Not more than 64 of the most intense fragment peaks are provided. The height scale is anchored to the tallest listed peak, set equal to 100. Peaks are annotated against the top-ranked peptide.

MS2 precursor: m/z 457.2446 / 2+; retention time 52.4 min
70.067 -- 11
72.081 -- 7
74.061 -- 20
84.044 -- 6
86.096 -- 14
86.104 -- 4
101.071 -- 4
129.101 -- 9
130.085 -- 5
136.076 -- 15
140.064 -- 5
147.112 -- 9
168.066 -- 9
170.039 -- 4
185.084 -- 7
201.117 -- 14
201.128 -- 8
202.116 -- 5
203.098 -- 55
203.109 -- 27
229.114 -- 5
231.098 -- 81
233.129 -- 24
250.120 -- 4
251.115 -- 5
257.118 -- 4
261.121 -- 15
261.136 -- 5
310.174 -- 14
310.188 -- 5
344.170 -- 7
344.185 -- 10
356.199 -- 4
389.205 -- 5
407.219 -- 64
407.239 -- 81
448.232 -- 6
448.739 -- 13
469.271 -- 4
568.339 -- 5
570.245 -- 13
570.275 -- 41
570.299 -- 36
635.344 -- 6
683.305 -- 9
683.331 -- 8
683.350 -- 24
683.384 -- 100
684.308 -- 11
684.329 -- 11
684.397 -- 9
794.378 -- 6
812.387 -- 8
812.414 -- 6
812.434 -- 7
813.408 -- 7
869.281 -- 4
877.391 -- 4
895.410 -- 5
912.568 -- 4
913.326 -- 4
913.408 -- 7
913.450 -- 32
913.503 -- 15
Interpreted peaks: 147.112 [y(1)+ +K]; 310.174 [y(2)+ +Y]; 407.219 [y(3)+ +P]; 570.299 [y(4)+ +Y]; 683.384 [y(5)+ +I]; 812.414 [y(6)+ +E]; 231.098 [b(2)+ +TE]; 344.185 [b(3)+ +I]; 129.101 [y(1)-H2O+]; 130.085 [y(1)-NH3+]; 794.378 [y(6)-H2O+]; 74.061 [a(1)+]; 203.098 [a(2)+]; 448.232 [p-H2O++]; 448.739 [p-NH3++]; 233.129 [internal YP-CO]; 261.121 [internal YP]; 70.067 [P immonium]; 84.044 [E-H2O immonium]; 86.096 [L/I immonium]; 136.076 [Y immonium]; 684.397 [y(5)+ iso1]
First choice: TEIYPYK
P(correct): 0.99
Precursor error: +16.8 ppm
Bonds covered: 6 of 6
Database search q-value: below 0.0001
Protein: Universal stress protein (Lreu_1678, A5VM43)
Precursor neutral mass: 912.475 Da
Order not fixed by the main ion series: none

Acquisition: Cells removed by repeated centrifugation and 0.45 µm filtration; vesicles pelleted by ultracentrifugation. Pellets lysed by pressure in n-propanol/ammonium bicarbonate; pressure-cycling trypsin digestion; C18 nano-LC 180 min gradient, TripleTOF 5600 data-dependent MS/MS. Sample details: organism: Lactobacillus reuteri; strain: ATCC 23272; material: cell pellet; time: 60 h growth; medium: MRS broth, anaerobic. The digesting enzyme was trypsin. Analysis was carried out on TripleTOF 5600.